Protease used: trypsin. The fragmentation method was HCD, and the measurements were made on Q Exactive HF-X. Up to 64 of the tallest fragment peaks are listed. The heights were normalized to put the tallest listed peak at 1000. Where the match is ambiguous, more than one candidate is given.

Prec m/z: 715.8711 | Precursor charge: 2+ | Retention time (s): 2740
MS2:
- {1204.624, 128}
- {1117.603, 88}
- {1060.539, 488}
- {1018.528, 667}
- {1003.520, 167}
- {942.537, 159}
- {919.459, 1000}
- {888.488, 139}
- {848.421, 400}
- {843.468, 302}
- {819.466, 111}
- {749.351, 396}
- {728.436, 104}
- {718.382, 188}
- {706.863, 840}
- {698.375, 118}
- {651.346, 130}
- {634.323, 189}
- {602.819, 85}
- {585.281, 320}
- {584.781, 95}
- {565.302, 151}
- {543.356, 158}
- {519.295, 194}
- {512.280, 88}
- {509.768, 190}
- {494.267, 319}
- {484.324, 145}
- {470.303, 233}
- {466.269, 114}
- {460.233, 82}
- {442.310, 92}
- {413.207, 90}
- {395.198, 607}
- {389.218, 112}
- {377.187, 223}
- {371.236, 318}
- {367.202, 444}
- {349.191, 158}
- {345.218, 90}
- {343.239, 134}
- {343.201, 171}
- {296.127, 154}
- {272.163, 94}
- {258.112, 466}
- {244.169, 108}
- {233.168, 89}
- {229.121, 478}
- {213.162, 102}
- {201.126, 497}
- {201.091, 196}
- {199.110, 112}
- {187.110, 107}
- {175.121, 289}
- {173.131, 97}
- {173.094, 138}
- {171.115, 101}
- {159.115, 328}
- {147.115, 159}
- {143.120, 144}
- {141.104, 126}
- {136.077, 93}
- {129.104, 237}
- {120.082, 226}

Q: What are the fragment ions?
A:
* 175.121 = y1
* 519.295 = y4
* 634.323 = y5
* 749.351 = y6
* 848.421 = y7
* 919.459 = y8
* 460.233 = y8++
* 1018.528 = y9
* 509.768 = y9++
* 1117.603 = y10
* 1204.624 = y11
* 602.819 = y11++
* 651.346 = y12++
* 413.207 = b4
* 512.280 = b5
* 296.127 = b3-H2O
* 395.198 = b4-H2O
* 494.267 = b5-H2O
* 565.302 = b6-H2O
* 199.110 = a2
* 706.863 = prec-H2O++
* 143.120 = internal-VA-CO
* 159.115 = internal-SV-CO
* 171.115 = internal-VA
* 187.110 = internal-SV

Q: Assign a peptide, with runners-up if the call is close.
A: EPSVVAVDDKTDR
Probability: 99%

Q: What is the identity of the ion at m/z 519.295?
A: Ion: y4. m/z: 519.295. Corresponds to the last 4 residues (KTDR), charge 1+.

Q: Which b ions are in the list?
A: b4 and b5.

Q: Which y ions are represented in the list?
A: y1, y4, y5, y6, y7, y8, y9, y10, y11 and y12.

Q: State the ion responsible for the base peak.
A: The peak at m/z 919.459 is y8: the last 8 residues (AVDDKTDR), charge 1+.